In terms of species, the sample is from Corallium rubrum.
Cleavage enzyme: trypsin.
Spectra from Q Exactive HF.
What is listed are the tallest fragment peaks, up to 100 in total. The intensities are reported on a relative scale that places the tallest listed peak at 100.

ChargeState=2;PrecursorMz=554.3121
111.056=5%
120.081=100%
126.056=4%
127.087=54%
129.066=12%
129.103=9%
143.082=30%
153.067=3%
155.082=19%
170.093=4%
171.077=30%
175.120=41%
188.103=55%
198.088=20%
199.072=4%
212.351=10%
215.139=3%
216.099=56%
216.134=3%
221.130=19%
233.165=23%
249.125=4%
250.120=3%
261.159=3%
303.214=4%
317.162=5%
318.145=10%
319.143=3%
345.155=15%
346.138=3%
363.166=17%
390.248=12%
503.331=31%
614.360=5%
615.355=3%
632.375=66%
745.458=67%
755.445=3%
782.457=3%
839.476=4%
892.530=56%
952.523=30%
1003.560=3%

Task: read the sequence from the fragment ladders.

The precursor has m/z 554.3121 and charge 2+, which gives a neutral mass of 1106.610 Da.

The y series is read from the C-terminus and starts from water plus a proton (19.018):
y1 175.120: +156.102 = R
y2 303.214: +128.094 = K
y3 390.248: +87.034 = S
y4 503.331: +113.083 = L/I
y5 632.375: +129.044 = E
y6 745.458: +113.083 = L/I
y7 892.530: +147.072 = F
What is left from the last y ion to MH+: 215.09 = a gap, perhaps N + T, or Q + S

We read the b series from the N-terminus, starting from a proton (1.007):
b2 216.099: +215.092 = a gap, perhaps N + T, or Q + S
b3 363.166: +147.067 = F

From these steps alone: <gap 215.092>FLELSKR. I and L are not distinguished.

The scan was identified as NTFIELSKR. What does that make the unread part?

- NT: calculated 215.091, observed 215.092
Calculated mass 1106.608 Da; observed 1106.610 Da.

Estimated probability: 99%
Fragment annotation: 120.081: F immonium; 175.120: y1; 188.103: a2; 198.088: b2-H2O; 199.072: b2-NH3; 216.099: b2; 216.134: internal SK; 221.130: internal TF-CO; 233.165: internal FI-CO; 249.125: internal TF; 261.159: internal FI; 303.214: y2; 345.155: b3-H2O; 346.138: b3-NH3; 363.166: b3; 390.248: y3; 503.331: y4; 614.360: y5-H2O; 632.375: y5; 745.458: y6; 892.530: y7